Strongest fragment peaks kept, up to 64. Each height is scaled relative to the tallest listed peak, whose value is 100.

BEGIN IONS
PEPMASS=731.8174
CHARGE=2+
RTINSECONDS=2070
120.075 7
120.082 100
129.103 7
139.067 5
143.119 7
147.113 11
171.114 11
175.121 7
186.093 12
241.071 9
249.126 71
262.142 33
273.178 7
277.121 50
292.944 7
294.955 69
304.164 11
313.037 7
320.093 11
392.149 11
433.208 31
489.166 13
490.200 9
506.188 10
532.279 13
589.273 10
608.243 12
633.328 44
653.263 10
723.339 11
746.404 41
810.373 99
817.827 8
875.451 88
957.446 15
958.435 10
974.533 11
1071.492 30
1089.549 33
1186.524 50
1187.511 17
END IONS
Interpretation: FEDNFSSM[+15.9949]NLDK
ID confidence: very high, 99%
Molecular formula: C62H91N15O24S; Calculated monoisotopic mass: 1461.6082 Da; Share of listed intensity explained: 52%; Bonds covered: 7 of 11; Source protein: Inositol polyphosphate 5-phosphatase OCRL (OCRL, Q01968); Organism: Homo sapiens; Precursor neutral mass: 1461.620 Da
Ion assignments: immonium F 120.082, y1-H2O+ 129.103, y1+ 147.113, a2+ 249.126, y2+ 262.142, b2+ 277.121, b3+ 392.149, b4-NH3+ 489.166, internal M[+15.9949]NLD 490.200, b4+ 506.188, b5+ 653.263, y6+ 723.339, y7+ 810.373, y8+ 957.446, y9+ 1071.492, y10+ 1186.524

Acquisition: The sample comes from Homo sapiens. Acquired with HCD fragmentation.